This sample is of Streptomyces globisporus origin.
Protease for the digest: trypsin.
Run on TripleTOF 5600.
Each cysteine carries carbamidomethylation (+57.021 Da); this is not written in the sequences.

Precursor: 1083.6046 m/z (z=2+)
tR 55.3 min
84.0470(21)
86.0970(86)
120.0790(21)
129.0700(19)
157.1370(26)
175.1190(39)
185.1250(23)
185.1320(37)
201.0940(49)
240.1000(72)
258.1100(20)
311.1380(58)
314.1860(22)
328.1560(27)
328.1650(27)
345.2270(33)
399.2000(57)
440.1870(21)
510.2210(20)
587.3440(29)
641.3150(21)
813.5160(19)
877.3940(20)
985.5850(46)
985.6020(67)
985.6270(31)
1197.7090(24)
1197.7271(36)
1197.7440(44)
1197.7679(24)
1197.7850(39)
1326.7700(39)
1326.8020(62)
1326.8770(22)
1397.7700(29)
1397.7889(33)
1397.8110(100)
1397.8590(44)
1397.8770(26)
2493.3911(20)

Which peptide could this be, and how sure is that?
#1 ALEQAQQAEIVTALLIEAVR (secure, 99%)

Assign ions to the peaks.
86.0970 [L/I immonium] | 175.1190 [y1] | 185.1250 [b2] | 345.2270 [y3] | 399.2000 [int AQQA] | 587.3440 [y5] | 641.3150 [b6] | 813.5160 [y7] | 985.6020 [y9] | 1197.7679 [y11] | 1326.8020 [y12] | 1397.8590 [y13]